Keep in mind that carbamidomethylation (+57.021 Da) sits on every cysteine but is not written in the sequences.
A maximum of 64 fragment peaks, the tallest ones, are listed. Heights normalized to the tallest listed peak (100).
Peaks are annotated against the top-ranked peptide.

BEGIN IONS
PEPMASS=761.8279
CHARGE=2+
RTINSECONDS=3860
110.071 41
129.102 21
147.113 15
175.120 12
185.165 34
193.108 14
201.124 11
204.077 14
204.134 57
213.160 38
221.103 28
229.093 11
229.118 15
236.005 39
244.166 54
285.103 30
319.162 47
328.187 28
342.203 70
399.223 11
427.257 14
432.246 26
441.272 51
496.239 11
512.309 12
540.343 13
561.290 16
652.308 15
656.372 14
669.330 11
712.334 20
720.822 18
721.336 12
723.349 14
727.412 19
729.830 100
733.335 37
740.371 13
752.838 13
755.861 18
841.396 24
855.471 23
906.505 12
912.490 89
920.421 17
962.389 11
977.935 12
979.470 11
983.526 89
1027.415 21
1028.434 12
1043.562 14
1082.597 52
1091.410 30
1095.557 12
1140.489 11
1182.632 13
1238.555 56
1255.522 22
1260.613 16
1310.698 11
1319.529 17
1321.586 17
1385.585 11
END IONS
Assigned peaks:
  147.113 y1+
  204.134 y2+
  319.162 y3+
  432.246 y4+
  561.290 y5+
  979.470 y8+
  1238.555 y11+
  1385.585 y12+
  285.103 b2+
  1091.410 b9+
  1319.529 b11+
  129.102 y1-H2O+
  656.372 y6-H2O+
  1321.586 y12-CH4SO+
  221.103 b2-CH4SO+
  1027.415 b9-CH4SO+
  1140.489 b10-CH4SO+
  1255.522 b11-CH4SO+
  729.830 prec-CH4SO++
  110.071 immonium H
Leading candidate: HM(ox)GSDW(diox)SIEIDGK [very likely, 85%]
Modified residues: oxidation on M2 and dioxidation on W6
Elemental formula: C63H95N17O25S
Calculated monoisotopic mass: 1521.6406 Da
Bond coverage: 8 of 12
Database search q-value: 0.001
Protein: Chaperone protein DnaK (dnaK, P9WMJ9)
Location: 72-84
Organism: Mycobacterium tuberculosis
Order not fixed by the main ion series: G3-D5, W6-I8

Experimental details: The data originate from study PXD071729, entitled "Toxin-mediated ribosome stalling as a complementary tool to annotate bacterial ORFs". Sample: Mycobacterium tuberculosis H37Rv. Proteolytic enzyme: trypsin. Measurements were performed with Orbitrap Eclipse as the instrument.